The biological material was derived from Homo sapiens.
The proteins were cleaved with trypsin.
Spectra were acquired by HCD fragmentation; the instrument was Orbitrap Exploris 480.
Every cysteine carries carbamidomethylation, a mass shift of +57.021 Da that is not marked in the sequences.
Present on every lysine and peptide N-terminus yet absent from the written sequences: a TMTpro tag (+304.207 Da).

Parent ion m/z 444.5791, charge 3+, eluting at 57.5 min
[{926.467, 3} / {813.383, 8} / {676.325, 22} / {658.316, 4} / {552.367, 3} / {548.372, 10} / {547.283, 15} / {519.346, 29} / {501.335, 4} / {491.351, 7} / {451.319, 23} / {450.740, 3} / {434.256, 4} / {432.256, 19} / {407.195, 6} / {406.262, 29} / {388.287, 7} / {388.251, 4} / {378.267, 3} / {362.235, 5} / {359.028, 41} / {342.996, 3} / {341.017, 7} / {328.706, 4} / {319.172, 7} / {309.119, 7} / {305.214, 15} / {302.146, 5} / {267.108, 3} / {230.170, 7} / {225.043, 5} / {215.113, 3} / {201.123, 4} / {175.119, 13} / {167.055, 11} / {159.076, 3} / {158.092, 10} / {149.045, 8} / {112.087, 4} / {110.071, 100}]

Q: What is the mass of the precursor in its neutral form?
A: 1330.715 Da, the result of (m/z minus 1.00728) times 3.

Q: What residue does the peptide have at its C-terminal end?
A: Arginine, i.e. R.

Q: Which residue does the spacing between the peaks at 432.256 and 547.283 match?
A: A gap of 115.027 fits aspartate (D), residue mass 115.027.

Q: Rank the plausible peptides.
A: TLHEDLSGR
ID confidence: secure
Next best: nothing close

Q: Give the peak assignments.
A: 110.071 (imm H) | 112.087 (imm R-17) | 158.092 (y1-17) | 175.119 (y1) | 201.123 (internal LS) | 215.113 (y2-17) | 267.108 (internal HE) | 302.146 (y3-17) | 305.214 (intact tag) | 319.172 (y3) | 328.706 (b3^2) | 378.267 (a1) | 406.262 (b1) | 407.195 (y7^2) | 432.256 (y4) | 450.740 (b5^2) | 491.351 (a2) | 501.335 (b2-18) | 519.346 (b2) | 547.283 (y5) | 658.316 (y6-18) | 676.325 (y6) | 813.383 (y7) | 926.467 (y8)